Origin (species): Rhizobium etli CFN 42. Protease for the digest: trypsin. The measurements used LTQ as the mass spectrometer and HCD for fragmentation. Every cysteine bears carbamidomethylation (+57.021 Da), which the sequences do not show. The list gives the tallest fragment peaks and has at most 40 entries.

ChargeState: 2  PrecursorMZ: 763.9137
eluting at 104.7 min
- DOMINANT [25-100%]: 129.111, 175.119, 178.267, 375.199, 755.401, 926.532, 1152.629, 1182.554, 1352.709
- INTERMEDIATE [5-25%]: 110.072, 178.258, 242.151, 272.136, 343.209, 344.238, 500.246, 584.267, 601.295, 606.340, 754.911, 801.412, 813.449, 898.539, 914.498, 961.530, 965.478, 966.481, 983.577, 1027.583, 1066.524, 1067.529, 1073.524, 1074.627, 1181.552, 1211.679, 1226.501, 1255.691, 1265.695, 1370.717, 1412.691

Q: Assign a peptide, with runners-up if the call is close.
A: RDVELLSIPEAER (very strong)

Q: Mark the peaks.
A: 175.119 y1, 272.136 b2, 343.209 a3, 375.199 y3, 500.246 b4, 584.267 y5-NH3, 601.295 y5, 754.911 precursor-H2O²⁺, 755.401 precursor-NH3²⁺, 801.412 y7, 813.449 b7, 898.539 a8, 914.498 y8, 926.532 b8, 1027.583 y9, 1152.629 b10, 1255.691 y11, 1352.709 b12, 1370.717 y12

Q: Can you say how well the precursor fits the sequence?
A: Referenced to the computed m/z of 763.9123, the error is +1.8 ppm.